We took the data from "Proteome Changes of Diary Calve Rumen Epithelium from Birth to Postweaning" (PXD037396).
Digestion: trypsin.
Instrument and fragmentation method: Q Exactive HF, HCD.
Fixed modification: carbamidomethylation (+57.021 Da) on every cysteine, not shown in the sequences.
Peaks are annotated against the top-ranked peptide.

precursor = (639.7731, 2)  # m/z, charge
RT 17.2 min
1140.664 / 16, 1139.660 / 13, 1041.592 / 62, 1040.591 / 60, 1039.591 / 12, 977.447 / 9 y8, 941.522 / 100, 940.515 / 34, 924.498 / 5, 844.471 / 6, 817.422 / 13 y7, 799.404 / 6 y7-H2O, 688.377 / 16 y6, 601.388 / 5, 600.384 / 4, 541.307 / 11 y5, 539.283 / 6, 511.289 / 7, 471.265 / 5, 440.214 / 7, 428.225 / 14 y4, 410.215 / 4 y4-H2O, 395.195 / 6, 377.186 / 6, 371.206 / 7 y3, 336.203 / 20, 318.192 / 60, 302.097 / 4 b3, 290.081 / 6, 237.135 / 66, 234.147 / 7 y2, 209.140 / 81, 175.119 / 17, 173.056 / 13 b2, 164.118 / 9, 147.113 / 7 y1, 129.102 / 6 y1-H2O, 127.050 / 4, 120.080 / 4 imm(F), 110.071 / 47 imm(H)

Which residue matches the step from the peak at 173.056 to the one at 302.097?
The spacing comes out at 129.041. That corresponds to glutamate (E), residue mass 129.043.

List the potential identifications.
{"GDECEFLGHSK": "very high, 99%"}
Another precursor seems to contribute: HVVPNEVVVQR, 2+, precursor 638.36. Ions: y1 at 175.119 | b2 at 237.135 | b3 at 336.203 | y5 at 600.384 | y8 at 940.515 | y9 at 1039.591